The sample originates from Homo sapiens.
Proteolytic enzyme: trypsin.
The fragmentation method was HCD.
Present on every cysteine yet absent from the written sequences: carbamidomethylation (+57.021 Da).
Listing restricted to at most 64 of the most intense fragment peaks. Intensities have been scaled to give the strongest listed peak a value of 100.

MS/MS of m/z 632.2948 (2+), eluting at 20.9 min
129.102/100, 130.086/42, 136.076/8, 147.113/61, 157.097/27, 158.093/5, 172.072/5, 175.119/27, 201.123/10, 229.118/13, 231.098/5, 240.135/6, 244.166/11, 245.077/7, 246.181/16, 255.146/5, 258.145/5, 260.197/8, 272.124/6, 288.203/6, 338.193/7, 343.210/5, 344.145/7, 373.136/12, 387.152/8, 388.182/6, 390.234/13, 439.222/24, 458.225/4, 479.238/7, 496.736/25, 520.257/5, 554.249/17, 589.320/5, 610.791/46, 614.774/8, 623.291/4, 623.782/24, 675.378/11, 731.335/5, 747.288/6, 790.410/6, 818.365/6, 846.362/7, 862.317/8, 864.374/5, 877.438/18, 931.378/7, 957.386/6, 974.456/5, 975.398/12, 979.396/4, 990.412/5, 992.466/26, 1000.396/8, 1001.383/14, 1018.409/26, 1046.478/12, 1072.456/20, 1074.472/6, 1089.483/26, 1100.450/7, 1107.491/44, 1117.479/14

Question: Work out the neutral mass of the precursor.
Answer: Neutral mass = 2 × (m/z − 1.00728) = 1262.575 Da.

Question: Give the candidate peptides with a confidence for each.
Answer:
#1 [Carbamyl]-LDDSDREGSVK - 0.99

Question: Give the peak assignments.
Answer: 129.102 -> a1 | 130.086 -> y1-NH3 | 147.113 -> y1 | 157.097 -> b1 | 246.181 -> y2 | 272.124 -> b2 | 338.193 -> y6++ | 387.152 -> b3 | 390.234 -> y4 | 439.222 -> y8++ | 496.736 -> y9++ | 554.249 -> y10++ | 623.291 -> p-H2O++ | 623.782 -> p-NH3++ | 675.378 -> y6 | 790.410 -> y7 | 877.438 -> y8 | 931.378 -> b8 | 974.456 -> y9-H2O | 990.412 -> a9 | 992.466 -> y9 | 1000.396 -> b9-H2O | 1001.383 -> b9-NH3 | 1018.409 -> b9 | 1089.483 -> y10-H2O | 1100.450 -> b10-NH3 | 1107.491 -> y10 | 1117.479 -> b10

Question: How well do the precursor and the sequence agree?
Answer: The theoretical m/z is 632.2942, which gives an error of +0.9 ppm.

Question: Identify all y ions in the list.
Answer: y1, y2, y4, y6, y7, y8, y9 and y10.